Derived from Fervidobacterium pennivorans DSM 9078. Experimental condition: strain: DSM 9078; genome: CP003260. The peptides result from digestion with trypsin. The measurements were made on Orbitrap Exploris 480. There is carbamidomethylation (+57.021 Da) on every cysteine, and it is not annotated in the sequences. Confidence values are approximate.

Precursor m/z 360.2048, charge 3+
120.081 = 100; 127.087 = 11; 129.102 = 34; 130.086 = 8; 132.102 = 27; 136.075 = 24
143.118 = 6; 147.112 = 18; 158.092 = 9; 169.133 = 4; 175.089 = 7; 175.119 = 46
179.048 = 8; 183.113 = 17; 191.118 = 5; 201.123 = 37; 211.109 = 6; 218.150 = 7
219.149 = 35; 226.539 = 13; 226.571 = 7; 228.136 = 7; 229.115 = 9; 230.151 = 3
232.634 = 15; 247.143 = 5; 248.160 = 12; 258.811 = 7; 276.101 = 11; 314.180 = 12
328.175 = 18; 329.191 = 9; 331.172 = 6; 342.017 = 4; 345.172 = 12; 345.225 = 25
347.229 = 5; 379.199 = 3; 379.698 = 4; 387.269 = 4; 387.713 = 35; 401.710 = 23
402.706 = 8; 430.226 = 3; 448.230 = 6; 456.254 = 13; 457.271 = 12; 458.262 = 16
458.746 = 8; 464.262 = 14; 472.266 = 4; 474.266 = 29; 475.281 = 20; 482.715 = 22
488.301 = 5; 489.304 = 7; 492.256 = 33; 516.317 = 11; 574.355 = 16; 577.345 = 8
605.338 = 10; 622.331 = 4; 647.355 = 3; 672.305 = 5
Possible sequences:
#1 ARTYIEGLR, high, 99%
Monoisotopic mass: 1077.5931 Da | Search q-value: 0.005 | Protein match: Uncharacterized protein (Ferpe_1343, H9UD27) | Position in protein: 370-378 | Observed mass: 1077.593 Da | Peptide ends: one end was not made by the enzyme | Stretches of unproven order: A1-T3, G7-L8
Ion assignments: 136.075 [imm. Y], 158.092 [y1-NH3], 175.119 [y1], 329.191 [b3], 345.225 [y3], 456.254 [y4-H2O], 464.262 [a4], 474.266 [y4], 492.256 [b4], 577.345 [a5], 605.338 [b5]